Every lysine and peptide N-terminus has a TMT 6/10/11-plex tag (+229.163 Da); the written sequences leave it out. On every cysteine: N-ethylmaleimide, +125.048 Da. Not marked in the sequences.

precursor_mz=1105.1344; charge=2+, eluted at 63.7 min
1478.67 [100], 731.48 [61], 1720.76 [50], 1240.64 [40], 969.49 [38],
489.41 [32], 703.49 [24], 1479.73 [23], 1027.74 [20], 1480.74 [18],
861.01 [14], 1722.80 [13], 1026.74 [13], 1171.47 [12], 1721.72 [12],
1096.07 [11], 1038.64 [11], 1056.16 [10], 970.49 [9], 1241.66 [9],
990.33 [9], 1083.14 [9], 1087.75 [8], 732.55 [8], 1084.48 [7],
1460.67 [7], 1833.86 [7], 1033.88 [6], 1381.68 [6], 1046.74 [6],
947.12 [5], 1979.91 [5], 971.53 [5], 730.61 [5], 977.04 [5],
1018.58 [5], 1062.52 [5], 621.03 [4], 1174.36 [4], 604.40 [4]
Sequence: SGKPPISDMFSDLK
Probability correct: 99%
PTMs: only the fixed ones; Chemical formula: C91[13C]12H168N19[15N]3O28S; Precursor mass error: +5.0 ppm; Bond coverage: 9 of 13; Measured neutral mass: 2208.254 Da; Order not shown by the fragments: G2-K3, P5-I6, M9-S11
Matched peaks:
489.41  y2
604.40  y3
621.03  b8^2
703.49  a3
731.48  b3
732.55  b3 M+1
861.01  b12^2
947.12  y13^2
969.49  y6
970.49  y6 M+1
1038.64  b6
1084.48  y7
1096.07  p-H2O^2
1171.47  y8
1240.64  b8
1241.66  b8 M+1
1381.68  y10
1460.67  y11-H2O
1478.67  y11
1479.73  y11 M+1
1720.76  b12
1721.72  b12 M+1
1833.86  b13

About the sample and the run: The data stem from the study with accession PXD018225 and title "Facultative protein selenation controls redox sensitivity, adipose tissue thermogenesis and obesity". Sample origin: Mus musculus. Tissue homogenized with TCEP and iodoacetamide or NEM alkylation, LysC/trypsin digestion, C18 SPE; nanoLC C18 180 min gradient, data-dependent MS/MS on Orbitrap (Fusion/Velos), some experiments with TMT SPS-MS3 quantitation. Digest: trypsin. Spectra were acquired by CID fragmentation; the instrument was LTQ Orbitrap Velos. The fragment scans are low resolution (about ±0.5 m/z).